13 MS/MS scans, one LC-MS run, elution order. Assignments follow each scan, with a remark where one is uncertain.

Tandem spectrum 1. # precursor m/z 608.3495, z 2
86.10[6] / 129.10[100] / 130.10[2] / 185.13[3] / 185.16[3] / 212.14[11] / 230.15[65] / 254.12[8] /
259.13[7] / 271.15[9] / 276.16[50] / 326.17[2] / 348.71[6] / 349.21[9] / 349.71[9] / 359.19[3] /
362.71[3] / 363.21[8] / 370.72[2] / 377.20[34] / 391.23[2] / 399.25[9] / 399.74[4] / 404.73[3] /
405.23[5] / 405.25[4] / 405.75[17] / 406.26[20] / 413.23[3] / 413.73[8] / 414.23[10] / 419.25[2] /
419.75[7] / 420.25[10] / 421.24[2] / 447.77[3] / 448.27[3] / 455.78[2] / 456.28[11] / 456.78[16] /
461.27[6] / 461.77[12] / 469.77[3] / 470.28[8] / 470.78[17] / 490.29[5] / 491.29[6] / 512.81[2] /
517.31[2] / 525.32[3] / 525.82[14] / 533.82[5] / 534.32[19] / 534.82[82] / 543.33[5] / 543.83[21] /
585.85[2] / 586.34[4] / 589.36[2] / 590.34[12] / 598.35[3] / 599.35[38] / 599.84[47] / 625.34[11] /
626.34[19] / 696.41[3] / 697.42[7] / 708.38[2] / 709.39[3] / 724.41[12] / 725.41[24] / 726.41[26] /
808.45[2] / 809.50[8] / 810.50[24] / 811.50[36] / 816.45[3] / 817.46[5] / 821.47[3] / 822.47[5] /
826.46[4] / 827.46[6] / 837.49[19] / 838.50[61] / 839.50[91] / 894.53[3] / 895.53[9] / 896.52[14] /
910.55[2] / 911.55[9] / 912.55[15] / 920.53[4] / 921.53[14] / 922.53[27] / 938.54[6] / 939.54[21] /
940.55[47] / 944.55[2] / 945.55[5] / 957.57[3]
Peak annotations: no ion series assigned
Proposed sequence: no reliable match

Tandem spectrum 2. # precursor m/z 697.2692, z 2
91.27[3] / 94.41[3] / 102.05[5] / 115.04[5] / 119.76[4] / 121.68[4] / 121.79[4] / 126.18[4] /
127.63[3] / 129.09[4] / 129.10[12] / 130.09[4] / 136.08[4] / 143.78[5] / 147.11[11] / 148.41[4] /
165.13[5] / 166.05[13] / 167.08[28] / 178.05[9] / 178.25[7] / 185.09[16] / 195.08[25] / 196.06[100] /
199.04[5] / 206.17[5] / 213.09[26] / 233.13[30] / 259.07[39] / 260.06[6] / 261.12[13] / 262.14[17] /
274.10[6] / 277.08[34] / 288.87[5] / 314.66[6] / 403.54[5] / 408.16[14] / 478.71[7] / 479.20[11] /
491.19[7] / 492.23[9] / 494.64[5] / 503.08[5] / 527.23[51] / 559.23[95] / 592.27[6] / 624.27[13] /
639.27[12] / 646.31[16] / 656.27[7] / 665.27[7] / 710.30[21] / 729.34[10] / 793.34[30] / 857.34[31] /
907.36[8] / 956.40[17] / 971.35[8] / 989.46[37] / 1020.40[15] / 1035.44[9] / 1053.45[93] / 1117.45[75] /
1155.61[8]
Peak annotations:
- y1 +K, 147.11
- y2 +D, 262.14
- y4 +TE, 492.23
- y7 +MAM(diox), 857.34
- y8 +Y, 1020.40
- y9 +P, 1117.45
- y9²⁺, 559.23
- b2 +EM(ox), 277.08
- y1-H2O, 129.10
- y1-NH3, 130.09
- b2-CH4SO, 213.09
- b2-H2O, 259.07
- a1, 102.05
- precursor-CH4SO²⁺, 665.27
- internal-M(ox)PY, 408.16
- imm Y, 136.08
Proposed sequence: EM(ox)PYMAM(diox)TEDK (possible) / EM(ox)PYM(diox)AMTEDK (possible)
The site of the modification is ambiguous.

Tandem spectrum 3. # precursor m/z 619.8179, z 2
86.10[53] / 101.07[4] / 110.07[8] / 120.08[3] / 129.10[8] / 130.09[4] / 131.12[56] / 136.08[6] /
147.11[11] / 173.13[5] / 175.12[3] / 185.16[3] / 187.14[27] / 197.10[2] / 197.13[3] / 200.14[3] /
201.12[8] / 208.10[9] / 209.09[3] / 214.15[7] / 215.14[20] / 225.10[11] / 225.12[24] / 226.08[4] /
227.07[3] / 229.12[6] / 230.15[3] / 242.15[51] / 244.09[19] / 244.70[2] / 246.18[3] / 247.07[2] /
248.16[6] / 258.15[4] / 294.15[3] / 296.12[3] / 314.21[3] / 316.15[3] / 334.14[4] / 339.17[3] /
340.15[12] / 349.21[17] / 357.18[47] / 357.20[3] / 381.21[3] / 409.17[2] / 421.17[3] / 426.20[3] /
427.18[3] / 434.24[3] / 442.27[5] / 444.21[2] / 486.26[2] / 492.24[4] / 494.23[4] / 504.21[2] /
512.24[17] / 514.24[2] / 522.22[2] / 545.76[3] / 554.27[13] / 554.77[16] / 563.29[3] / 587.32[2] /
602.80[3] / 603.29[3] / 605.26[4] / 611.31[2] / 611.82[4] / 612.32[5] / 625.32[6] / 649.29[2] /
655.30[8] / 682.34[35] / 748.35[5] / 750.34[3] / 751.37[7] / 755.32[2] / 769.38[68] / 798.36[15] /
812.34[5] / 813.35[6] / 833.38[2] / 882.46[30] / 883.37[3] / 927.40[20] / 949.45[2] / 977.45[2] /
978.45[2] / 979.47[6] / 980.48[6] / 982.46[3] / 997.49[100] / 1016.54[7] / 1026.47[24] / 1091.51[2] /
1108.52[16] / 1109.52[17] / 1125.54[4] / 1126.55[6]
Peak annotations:
- y1 +K, 147.11
- y2 +T, 248.16
- y3 +T, 349.21
- y4 +M(diox), 512.24
- y5 +L, 625.32
- y6 +G, 682.34
- y7 +S, 769.38
- y8 +L, 882.46
- y9 +D, 997.49
- y10 +Q, 1125.54
- b2 +LQ, 242.15
- b3 +D, 357.18
- y1-H2O, 129.10
- y1-NH3, 130.09
- y2-H2O, 230.15
- y4-H2O, 494.23
- y7-H2O, 751.37
- y9-H2O, 979.47
- y10-NH3, 1108.52
- y10-H2O²⁺, 554.27
- b2-NH3, 225.12
- b3-H2O, 339.17
- b3-NH3, 340.15
- a2, 214.15
- internal-LS-CO, 173.13
- internal-LS, 201.12
- internal-DL, 229.12
- internal-QD, 244.09
- internal-LSG, 258.15
- internal-DLS, 316.15
- internal-GLM(diox), 334.14
- internal-SGLM(diox), 421.17
- internal-QDLS, 444.21
- imm L/I, 86.10
- imm Q, 101.07
- y10-H2O²⁺ isotope, 554.77
- y9-H2O isotope, 980.48
- y10-NH3 isotope, 1109.52
Proposed sequence: LQDLSGLM(diox)TTK (probable)
Precursor mass error: -0.9 ppm

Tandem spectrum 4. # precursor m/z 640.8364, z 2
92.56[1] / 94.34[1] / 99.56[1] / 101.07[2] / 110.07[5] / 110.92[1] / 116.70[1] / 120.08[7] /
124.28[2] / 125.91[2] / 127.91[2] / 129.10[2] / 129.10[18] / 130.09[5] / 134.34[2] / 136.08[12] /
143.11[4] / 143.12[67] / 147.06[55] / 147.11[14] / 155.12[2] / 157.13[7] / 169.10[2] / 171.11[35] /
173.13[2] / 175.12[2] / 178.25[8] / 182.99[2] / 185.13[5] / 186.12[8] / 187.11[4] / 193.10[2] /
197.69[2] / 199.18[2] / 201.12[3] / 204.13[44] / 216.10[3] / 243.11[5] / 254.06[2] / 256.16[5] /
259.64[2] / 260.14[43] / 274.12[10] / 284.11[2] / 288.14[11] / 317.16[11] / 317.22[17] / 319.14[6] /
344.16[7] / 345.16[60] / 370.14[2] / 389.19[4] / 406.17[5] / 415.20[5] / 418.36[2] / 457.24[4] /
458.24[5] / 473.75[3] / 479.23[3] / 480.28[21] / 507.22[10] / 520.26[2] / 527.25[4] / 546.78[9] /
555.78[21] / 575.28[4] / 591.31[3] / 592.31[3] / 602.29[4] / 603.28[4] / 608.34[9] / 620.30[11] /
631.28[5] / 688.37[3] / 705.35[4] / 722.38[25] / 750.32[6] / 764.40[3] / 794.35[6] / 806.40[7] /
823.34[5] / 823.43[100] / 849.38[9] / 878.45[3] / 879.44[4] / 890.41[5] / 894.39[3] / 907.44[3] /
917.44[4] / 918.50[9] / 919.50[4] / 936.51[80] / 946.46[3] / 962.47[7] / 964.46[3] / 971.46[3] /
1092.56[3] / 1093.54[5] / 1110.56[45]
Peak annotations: no ion series assigned
Proposed sequence: unknown

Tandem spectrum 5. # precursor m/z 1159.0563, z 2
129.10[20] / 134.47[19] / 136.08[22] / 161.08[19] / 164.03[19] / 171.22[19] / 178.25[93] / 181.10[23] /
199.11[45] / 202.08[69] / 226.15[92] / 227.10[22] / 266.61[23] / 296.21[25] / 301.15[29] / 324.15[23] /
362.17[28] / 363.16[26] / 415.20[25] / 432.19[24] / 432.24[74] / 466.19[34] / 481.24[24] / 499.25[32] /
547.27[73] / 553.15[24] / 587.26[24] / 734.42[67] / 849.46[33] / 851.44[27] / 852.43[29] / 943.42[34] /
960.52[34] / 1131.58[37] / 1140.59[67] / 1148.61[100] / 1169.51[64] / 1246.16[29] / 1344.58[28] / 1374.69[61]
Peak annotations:
- y8, 943.42
- y10 +PE, 1169.51
- b2 +SN, 202.08
- b3 +V, 301.15
- b4 +N, 415.20
- b8, 851.44
- b11 +PSL, 1148.61
- b13 +PE, 1374.69
- y3-H2O, 363.16
- b11-NH3, 1131.58
- internal-PEP, 324.15
- internal-PTY, 362.17
- internal-TYSN, 466.19
- imm Y, 136.08
Proposed sequence: SNVNPKPNPSLPEPTYSNTFN (probable)
Precursor mass error: -1.8 ppm

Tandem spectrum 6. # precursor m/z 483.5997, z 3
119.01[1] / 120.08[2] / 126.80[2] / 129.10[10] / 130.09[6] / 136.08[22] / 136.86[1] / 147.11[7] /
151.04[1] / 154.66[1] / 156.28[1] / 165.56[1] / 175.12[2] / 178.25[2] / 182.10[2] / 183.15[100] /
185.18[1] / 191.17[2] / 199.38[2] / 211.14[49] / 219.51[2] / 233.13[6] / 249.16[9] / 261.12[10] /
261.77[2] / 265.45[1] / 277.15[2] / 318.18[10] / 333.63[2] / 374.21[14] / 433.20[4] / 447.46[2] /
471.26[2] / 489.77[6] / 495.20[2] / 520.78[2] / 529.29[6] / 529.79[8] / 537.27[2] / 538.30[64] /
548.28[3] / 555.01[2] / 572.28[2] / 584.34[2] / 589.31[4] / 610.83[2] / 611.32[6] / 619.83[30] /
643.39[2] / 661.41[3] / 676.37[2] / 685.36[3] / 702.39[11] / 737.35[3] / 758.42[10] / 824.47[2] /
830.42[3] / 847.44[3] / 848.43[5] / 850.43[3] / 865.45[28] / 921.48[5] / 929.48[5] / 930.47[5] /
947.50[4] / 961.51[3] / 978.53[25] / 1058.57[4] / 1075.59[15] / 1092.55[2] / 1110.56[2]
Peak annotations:
- y1 +K, 147.11
- y3 +GN, 318.18
- y4 +D, 433.20
- y5 +R, 589.31
- y6 +L, 702.39
- y7 +Y, 865.45
- y8 +L, 978.53
- y8²⁺, 489.77
- y9 +P, 1075.59
- y9²⁺, 538.30
- y10²⁺ +Y, 619.83
- y11²⁺ +I, 676.37
- b2 +PI, 211.14
- b3 +Y, 374.21
- b4 +P, 471.26
- b5 +L, 584.34
- y1-H2O, 129.10
- y1-NH3, 130.09
- y5-NH3, 572.28
- y6-NH3, 685.36
- y7-H2O, 847.44
- y7-NH3, 848.43
- y8-NH3, 961.51
- y9-NH3, 1058.57
- y9-H2O²⁺, 529.29
- y9-NH3²⁺, 529.79
- y10-H2O²⁺, 610.83
- y10-NH3²⁺, 611.32
- a2, 183.15
- internal-YP-CO, 233.13
- internal-IY-CO, 249.16
- internal-YP, 261.12
- internal-IY, 277.15
- internal-YPLY, 537.27
- internal-YLRD, 548.28
- internal-PLYLR, 643.39
- internal-PLYLRD, 758.42
- imm Y, 136.08
Proposed sequence: PIYPLYLRDGNK (confident)
Precursor mass error: -3.5 ppm

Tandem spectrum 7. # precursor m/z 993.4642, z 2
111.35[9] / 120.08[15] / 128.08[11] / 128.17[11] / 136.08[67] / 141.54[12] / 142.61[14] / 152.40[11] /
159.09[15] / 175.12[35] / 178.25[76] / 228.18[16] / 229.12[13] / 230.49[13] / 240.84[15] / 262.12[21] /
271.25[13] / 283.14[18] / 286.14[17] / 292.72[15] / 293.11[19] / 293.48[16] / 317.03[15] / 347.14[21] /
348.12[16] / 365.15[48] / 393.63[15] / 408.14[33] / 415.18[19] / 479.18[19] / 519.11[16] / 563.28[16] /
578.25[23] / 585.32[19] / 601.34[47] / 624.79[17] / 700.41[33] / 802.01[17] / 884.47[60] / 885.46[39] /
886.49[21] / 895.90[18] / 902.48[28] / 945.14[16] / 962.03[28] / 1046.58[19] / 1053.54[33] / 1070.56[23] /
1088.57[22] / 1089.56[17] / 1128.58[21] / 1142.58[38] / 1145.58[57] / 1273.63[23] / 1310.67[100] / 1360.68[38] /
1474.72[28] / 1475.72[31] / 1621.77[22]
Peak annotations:
- y1 +R, 175.12
- y5, 601.34
- y6 +V, 700.41
- y7 +W(ox), 902.48
- y8 +W, 1088.57
- y9 +G, 1145.58
- y10 +Q, 1273.63
- y11 +S, 1360.68
- y12 +N, 1474.72
- b3 +NSY, 365.15
- y7-NH3, 885.46
- b3-H2O, 347.14
- b3-NH3, 348.12
- imm F, 120.08
- imm Y, 136.08
- imm W, 159.09
- y12 isotope, 1475.72
Proposed sequence: NSYFNSQGWW(ox)VQNALR (possible) / NSYFNSQGW(ox)WVQNALR (unlikely)
The site of the modification is ambiguous.

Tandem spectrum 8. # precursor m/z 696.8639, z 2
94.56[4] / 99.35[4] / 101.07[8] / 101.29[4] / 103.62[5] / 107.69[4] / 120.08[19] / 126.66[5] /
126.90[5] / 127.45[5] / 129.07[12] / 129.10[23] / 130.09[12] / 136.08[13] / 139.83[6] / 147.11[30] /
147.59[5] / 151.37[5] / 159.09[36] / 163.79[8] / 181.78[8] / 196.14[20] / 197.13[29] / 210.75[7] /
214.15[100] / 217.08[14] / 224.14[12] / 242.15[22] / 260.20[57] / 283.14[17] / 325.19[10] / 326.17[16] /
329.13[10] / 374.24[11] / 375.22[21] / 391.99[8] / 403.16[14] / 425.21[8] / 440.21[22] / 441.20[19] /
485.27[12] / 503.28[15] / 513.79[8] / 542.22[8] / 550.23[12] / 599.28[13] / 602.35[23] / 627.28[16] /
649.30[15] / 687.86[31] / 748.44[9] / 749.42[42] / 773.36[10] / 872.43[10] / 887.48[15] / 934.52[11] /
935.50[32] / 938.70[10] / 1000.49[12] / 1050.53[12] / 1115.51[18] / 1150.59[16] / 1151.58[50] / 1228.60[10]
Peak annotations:
- y1 +K, 147.11
- y2 +L, 260.20
- y3 +N(deam), 375.22
- y4 +Q, 503.28
- y5 +V, 602.35
- y6 +F, 749.42
- y7 +W, 935.50
- y8 +D, 1050.53
- y9 +T, 1151.58
- b2 +QI, 242.15
- y1-H2O, 129.10
- y1-NH3, 130.09
- y4-H2O, 485.27
- b2-H2O, 224.14
- b3-H2O, 325.19
- b3-NH3, 326.17
- b4-H2O, 440.21
- b4-NH3, 441.20
- b5-NH3, 627.28
- b6-H2O, 773.36
- b7-H2O, 872.43
- b8-H2O, 1000.49
- b9-H2O, 1115.51
- b10-H2O, 1228.60
- a1, 101.07
- a2, 214.15
- precursor-H2O²⁺, 687.86
- internal-TD, 217.08
- internal-TDW, 403.16
- imm F, 120.08
- imm W, 159.09
Proposed sequence: QITDWFVQN(deam)LK (confident)
Precursor mass error: +3.4 ppm

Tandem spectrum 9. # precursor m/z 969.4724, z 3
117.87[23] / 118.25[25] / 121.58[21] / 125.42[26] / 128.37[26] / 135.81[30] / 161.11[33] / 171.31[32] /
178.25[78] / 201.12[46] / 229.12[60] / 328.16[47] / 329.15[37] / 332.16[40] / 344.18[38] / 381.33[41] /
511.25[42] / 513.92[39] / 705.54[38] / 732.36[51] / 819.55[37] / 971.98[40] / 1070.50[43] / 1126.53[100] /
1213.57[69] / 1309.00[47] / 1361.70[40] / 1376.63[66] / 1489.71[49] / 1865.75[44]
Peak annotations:
- y6, 732.36
- y10, 1213.57
- y11 +Y, 1376.63
- y12 +L, 1489.71
- y18²⁺, 1126.53
- b2 +LD, 229.12
- a2, 201.12
- internal-VNN, 328.16
- internal-DVN, 329.15
- internal-IET, 344.18
Proposed sequence: LDVNNVIETYQQLYN(deam)QTHNQNTQK (possible) / LDVNNVIETYQQLYNQ(deam)THNQNTQK (unlikely) / LDVNNVIETYQQLYNQTHN(deam)QNTQK (unlikely)
The site of the modification is ambiguous.

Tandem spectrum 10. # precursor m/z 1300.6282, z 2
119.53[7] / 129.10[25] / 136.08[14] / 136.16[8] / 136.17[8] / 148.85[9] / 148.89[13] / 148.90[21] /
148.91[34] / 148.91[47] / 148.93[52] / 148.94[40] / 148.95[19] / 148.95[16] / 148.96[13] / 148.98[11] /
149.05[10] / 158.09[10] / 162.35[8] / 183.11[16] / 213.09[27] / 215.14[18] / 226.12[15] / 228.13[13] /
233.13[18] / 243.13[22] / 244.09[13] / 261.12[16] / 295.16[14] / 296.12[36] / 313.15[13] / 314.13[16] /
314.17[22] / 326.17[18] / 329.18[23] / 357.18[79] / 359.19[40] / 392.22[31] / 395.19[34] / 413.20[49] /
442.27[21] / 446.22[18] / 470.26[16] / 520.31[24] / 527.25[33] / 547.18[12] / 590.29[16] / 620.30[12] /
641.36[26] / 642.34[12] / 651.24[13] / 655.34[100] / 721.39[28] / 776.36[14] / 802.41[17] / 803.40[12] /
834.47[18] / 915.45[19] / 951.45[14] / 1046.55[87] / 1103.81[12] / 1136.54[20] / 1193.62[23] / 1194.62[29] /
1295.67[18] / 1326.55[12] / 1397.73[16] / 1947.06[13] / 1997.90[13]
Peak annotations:
- y2 +YL, 295.16
- y3 +P, 392.22
- y4 +K, 520.31
- y6 +SN, 721.39
- y7 +L, 834.47
- y9 +PD, 1046.55
- y10 +F, 1193.62
- y16²⁺, 951.45
- b2 +LE, 243.13
- b3 +N, 357.18
- b4 +I, 470.26
- b6 +TA, 642.34
- a2, 215.14
- a3, 329.18
- a4, 442.27
- internal-PDL, 326.17
- internal-PDLS, 413.20
- internal-PDLSN, 527.25
- internal-PDLSNK, 655.34
- imm Y, 136.08
- y10 isotope, 1194.62
Proposed sequence: LENITAGNNDYTTFPDLSNKPYL (confident)
Precursor mass error: -0.9 ppm

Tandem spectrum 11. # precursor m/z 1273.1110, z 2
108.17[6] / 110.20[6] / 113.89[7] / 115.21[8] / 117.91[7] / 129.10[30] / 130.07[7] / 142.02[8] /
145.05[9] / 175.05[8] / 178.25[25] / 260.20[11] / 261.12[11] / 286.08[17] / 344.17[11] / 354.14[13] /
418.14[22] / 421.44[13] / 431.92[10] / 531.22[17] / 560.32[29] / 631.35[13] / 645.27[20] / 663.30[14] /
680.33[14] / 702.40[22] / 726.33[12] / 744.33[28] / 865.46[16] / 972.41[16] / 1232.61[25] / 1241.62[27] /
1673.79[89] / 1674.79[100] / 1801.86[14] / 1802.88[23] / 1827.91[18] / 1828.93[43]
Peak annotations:
- y2 +LK, 260.20
- y5 +GGW, 560.32
- y6 +A, 631.35
- y7 +A, 702.40
- y8 +Y, 865.46
- y15, 1673.79
- b3 +(ac)-NM(ox)N, 418.14
- b4 +L, 531.22
- b5 +N, 645.27
- b6 +V, 744.33
- y1-H2O, 129.10
- b2-H2O, 286.08
- b3-CH4SO, 354.14
- b6-CH4SO, 680.33
- b6-H2O, 726.33
- y15 isotope, 1674.79
Proposed sequence: (ac)-NM(ox)NLNVKPGTDFYQYAAGGWLK (possible)

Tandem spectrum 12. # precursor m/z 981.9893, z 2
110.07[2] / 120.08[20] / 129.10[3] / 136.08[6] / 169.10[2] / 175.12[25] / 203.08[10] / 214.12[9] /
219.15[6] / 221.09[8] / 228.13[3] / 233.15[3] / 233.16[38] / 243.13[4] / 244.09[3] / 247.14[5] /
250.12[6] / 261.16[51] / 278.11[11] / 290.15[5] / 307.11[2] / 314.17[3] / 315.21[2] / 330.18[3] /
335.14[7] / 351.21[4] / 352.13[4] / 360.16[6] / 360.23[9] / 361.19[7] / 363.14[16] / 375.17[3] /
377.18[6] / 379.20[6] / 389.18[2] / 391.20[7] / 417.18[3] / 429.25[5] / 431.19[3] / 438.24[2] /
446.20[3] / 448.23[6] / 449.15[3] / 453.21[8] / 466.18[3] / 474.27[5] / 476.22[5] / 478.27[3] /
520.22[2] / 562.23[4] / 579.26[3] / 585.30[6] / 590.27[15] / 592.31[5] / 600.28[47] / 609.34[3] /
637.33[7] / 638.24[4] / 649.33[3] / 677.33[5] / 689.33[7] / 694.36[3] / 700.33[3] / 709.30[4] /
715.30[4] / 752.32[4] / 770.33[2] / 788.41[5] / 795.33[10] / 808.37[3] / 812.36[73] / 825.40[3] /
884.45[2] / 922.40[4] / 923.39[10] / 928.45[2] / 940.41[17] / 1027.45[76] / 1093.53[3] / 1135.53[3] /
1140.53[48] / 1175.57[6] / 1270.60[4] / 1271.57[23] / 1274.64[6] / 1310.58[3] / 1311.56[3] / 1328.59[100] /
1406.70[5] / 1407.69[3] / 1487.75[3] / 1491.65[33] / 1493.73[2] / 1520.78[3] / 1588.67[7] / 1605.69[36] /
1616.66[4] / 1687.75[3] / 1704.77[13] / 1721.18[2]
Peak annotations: no ion series assigned
Proposed sequence: no reliable match

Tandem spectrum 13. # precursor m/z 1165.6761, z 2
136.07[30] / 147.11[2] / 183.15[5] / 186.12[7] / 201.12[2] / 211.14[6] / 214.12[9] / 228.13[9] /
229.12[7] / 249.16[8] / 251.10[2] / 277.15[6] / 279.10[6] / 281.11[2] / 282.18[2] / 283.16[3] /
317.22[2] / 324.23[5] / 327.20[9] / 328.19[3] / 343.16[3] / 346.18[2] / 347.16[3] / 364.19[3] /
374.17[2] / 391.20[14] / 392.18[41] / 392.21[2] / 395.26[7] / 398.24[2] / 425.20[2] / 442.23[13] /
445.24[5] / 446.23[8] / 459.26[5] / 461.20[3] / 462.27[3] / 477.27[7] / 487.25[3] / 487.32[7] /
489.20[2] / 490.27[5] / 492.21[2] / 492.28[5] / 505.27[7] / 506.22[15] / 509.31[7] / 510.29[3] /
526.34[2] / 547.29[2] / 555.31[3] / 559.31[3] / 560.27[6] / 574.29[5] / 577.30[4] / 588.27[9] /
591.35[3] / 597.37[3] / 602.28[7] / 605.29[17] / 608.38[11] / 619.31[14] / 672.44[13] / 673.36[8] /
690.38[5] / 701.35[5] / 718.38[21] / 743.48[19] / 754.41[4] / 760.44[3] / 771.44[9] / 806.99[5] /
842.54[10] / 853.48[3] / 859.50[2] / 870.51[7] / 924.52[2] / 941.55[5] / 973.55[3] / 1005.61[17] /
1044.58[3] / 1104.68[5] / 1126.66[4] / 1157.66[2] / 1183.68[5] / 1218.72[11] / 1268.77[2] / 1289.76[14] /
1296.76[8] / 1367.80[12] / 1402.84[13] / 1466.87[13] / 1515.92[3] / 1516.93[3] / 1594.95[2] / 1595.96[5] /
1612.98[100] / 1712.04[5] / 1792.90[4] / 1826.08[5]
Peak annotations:
- y1 +K, 147.11
- y3 +AV, 317.22
- y5 +GL, 487.32
- y6 +K(cam), 672.44
- y7 +A, 743.48
- y8 +V, 842.54
- y9 +Y, 1005.61
- y10 +V, 1104.68
- y11 +N, 1218.72
- y12 +A, 1289.76
- y13 +L, 1402.84
- y14 +I, 1515.92
- y15 +P, 1612.98
- y15²⁺, 806.99
- y16 +V, 1712.04
- y17 +N, 1826.08
- b2 +LD, 229.12
- b3 +Y, 392.18
- b4 +I, 505.27
- b5 +N, 619.31
- b6 +V, 718.38
- y15-NH3, 1595.96
- b3-H2O, 374.17
- b4-H2O, 487.25
- b5-NH3, 602.28
- b6-NH3, 701.35
- a2, 201.12
- a3, 364.19
- a4, 477.27
- a6, 690.38
- internal-PI-CO, 183.15
- internal-NV-CO, 186.12
- internal-PI, 211.14
- internal-NV, 214.12
- internal-IN, 228.13
- internal-YI-CO, 249.16
- internal-DY-CO, 251.10
- internal-YI, 277.15
- internal-DY, 279.10
- internal-PIL, 324.23
- internal-INV, 327.20
- internal-YIN, 391.20
- internal-PILA, 395.26
- internal-LANV, 398.24
- internal-YINV, 490.27
- internal-DYIN, 506.22
- internal-PILAN, 509.31
- internal-PILANV, 608.38
- imm Y, 136.07
- y14 isotope, 1516.93
Proposed sequence: LDYINVPILANVYVAK(cam)GLAVK (likely)

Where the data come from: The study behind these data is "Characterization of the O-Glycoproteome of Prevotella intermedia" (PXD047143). The analysed material came from Prevotella intermedia ATCC 25611 = DSM 20706. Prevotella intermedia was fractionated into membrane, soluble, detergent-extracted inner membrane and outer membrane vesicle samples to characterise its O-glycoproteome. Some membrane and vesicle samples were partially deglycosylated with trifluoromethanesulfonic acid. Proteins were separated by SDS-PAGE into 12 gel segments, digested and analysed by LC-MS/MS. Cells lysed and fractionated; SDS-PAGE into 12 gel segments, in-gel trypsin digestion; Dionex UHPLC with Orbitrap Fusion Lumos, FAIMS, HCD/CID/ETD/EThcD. Conditions of this sample: strain: ATCC 25611. Proteolysis was carried out with trypsin. The data come from Orbitrap Fusion Lumos.